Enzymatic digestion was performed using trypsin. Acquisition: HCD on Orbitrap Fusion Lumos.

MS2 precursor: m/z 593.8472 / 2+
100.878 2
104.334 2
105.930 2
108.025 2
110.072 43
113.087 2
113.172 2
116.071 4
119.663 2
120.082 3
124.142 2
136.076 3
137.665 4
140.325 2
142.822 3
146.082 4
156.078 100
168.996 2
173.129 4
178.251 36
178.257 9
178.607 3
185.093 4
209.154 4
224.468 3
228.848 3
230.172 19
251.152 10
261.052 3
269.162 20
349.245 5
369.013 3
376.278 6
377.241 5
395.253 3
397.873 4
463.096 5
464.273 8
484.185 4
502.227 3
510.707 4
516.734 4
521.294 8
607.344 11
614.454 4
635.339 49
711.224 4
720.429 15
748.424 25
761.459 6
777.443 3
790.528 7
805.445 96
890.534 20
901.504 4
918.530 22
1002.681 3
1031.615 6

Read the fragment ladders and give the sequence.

The precursor at m/z 593.8472, charge 2+, has a neutral mass of 1185.680 Da.

b ions: N-terminus first, starting mass one proton (1.007):
b1 377.241: +376.234 = F with the terminal +229.16
b2 464.273: +87.032 = S
b3 521.294: +57.021 = G
b4 635.339: +114.045 = N
b5 748.424: +113.085 = L/I
b6 805.445: +57.021 = G
b7 918.530: +113.085 = L/I
b8 1031.615: +113.085 = L/I
Subtracting water and the last b ion from MH+: 137.06 = H

Result: [+229.1629]-FSGNLGILH, 1185.671 Da (calculated). The steps do not tell L from I, so the letters chosen there are not shown by the ladders.

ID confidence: 99%
Peak identities:
* 156.078 = y1
* 805.445 = b6
* 635.339 = b4
* 110.072 = Imm-H
* 748.424 = b5
* 918.530 = b7
* 890.534 = a7
* 269.162 = y2
* 230.172 = cleaved tag
* 720.429 = a5
* 607.344 = a4
* 251.152 = y2-H2O
* 521.294 = b3
* 464.273 = b2
* 1031.615 = b8
* 377.241 = b1
* 349.245 = a1
* 901.504 = b7-NH3
* 120.082 = Imm-F